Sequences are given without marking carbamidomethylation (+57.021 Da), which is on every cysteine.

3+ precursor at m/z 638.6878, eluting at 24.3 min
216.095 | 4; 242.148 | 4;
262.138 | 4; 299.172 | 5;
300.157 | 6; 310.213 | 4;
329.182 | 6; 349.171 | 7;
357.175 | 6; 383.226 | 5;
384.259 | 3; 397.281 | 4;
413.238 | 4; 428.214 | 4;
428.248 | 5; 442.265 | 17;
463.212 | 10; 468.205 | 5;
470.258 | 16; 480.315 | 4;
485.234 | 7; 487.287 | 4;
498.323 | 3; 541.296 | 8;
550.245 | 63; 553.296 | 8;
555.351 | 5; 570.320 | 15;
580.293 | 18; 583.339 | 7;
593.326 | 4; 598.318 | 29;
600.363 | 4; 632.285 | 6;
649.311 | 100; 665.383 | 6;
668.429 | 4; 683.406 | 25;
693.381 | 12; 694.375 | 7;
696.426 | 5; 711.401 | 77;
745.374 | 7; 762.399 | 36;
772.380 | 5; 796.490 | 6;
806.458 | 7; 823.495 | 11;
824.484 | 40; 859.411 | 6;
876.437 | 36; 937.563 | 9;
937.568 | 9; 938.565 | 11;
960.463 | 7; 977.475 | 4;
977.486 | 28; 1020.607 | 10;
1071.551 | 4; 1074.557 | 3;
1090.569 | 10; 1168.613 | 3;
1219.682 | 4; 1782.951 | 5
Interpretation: IQGLEGIILTNIVSNSDK (prob. 0.99)
Modifications: none | Calculated mass: 1913.0470 Da | Precursor error: -2.8 ppm | Intensity explained: 79% | Protein match: Vacuolar protein sorting/targeting protein VPS10 (PEP1, P32319) | Location: 1034-1051 | Neutral mass: 1913.042 Da | Order not fixed by the main ion series: I1-Q2, L4-E5, D17-K18
Marked peaks: 216.095 -> internal TN, 242.148 -> b2, 262.138 -> y2, 299.172 -> b3, 300.157 -> internal GLE, 329.182 -> internal LTN, 349.171 -> y3, 357.175 -> internal GLEG, 397.281 -> internal GIIL, 413.238 -> internal LEGI, 428.214 -> internal QGLE, 428.248 -> internal TNIV, 442.265 -> internal ILTN, 463.212 -> y4, 541.296 -> b5, 550.245 -> y5, 570.320 -> a6, 593.326 -> y11-H2O^2, 598.318 -> b6, 632.285 -> y6-NH3, 649.311 -> y6, 683.406 -> a7, 694.375 -> b7-NH3, 711.401 -> b7, 745.374 -> y7-NH3, 762.399 -> y7, 796.490 -> a8, 824.484 -> b8, 859.411 -> y8-NH3, 876.437 -> y8, 937.568 -> b9, 938.565 -> b9 iso1, 960.463 -> y9-NH3, 977.486 -> y9, 1020.607 -> b10-H2O, 1090.569 -> y10, 1782.951 -> y17-H2O

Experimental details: Taxonomy: Saccharomyces cerevisiae. Sample details: strain: BY4741; material: isolated vacuoles; genotype: vps35 deletion; time: stationary phase. Protein digestion was performed with trypsin. Spectrometer: timsTOF Pro.